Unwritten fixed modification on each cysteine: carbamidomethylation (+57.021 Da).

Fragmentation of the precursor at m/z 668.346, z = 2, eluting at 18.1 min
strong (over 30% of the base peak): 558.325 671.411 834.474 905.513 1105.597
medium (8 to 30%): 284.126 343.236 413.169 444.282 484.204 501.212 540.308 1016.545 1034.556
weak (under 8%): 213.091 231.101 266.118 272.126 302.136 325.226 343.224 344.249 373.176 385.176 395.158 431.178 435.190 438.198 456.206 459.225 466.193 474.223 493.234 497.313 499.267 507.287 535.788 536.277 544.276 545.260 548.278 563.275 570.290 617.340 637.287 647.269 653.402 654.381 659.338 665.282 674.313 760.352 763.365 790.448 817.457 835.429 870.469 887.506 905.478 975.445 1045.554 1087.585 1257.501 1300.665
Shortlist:
#1 ETAEAYLNTPVK | 99%
Modified residues: none | Monoisotopic mass: 1334.6718 Da | Share of listed intensity explained: 81% | Cleavages seen: 8 of 11 | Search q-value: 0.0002 | Observed mass: 1334.677 Da | Order not fixed by the main ion series: E1-T2, P10-K12
Ion assignments: 343.236 is y(3)+ | 444.282 is y(4)+ | 558.325 is y(5)+ | 671.411 is y(6)+ | 834.474 is y(7)+ | 905.513 is y(8)+ | 1034.556 is y(9)+ | 1105.597 is y(10)+ | 231.101 is b(2)+ | 302.136 is b(3)+ | 431.178 is b(4)+ | 665.282 is b(6)+ | 325.226 is y(3)-H2O+ | 653.402 is y(6)-H2O+ | 654.381 is y(6)-NH3+ | 817.457 is y(7)-NH3+ | 887.506 is y(8)-H2O+ | 1016.545 is y(9)-H2O+ | 1087.585 is y(10)-H2O+ | 213.091 is b(2)-H2O+ | 284.126 is b(3)-H2O+ | 413.169 is b(4)-H2O+ | 484.204 is b(5)-H2O+ | 647.269 is b(6)-H2O+ | 760.352 is b(7)-H2O+ | 975.445 is b(9)-H2O+ | 637.287 is a(6)+ | 659.338 is prec-H2O++ | 272.126 is internal-AEA | 373.176 is internal-TAEA | 435.190 is internal-AEAY

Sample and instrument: Digestion of the proteins employed trypsin. Spectra from timsTOF Pro.